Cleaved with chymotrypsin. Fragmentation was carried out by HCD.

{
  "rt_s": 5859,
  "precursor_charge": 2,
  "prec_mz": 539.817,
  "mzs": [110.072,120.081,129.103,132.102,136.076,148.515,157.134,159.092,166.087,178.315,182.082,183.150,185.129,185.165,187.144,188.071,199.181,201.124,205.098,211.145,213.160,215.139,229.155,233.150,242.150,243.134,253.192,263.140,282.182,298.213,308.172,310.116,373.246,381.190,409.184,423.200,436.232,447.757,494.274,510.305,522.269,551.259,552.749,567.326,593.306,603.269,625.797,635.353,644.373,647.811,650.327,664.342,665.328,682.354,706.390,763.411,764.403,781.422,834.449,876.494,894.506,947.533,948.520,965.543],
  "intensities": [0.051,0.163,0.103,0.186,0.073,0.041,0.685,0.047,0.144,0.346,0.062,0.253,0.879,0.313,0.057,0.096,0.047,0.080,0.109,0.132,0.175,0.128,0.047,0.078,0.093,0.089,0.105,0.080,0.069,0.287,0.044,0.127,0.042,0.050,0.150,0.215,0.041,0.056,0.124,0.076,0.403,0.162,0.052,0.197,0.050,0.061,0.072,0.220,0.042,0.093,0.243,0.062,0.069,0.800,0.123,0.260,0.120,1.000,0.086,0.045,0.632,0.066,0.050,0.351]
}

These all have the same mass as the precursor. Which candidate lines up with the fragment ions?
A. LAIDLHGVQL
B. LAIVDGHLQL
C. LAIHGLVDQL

B
The counts of b and y ions that match are 8 for A, 13 for B and 9 for C.

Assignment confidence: 99%
Interpreted peaks:
781.42 → y7
185.13 → b2
682.35 → y6
157.13 → a2
894.51 → y8
965.54 → y9
185.17 → int(IV-CO)
298.21 → b3
763.41 → y7-H2O
423.20 → int(DGHL)
567.33 → y5
132.10 → y1
213.16 → int(IV)
409.18 → int(VDGH)
310.12 → int(DGH)
706.39 → b7
764.40 → y7-NH3
242.15 → y2-H2O
243.13 → y2-NH3
510.31 → y4
665.33 → y6-NH3
947.53 → b9
664.34 → y6-H2O
447.76 → y8++
110.07 → immonium H
948.52 → y9-NH3
876.49 → y8-H2O
308.17 → int(GHL)
373.25 → y3
436.23 → int(GHLQ)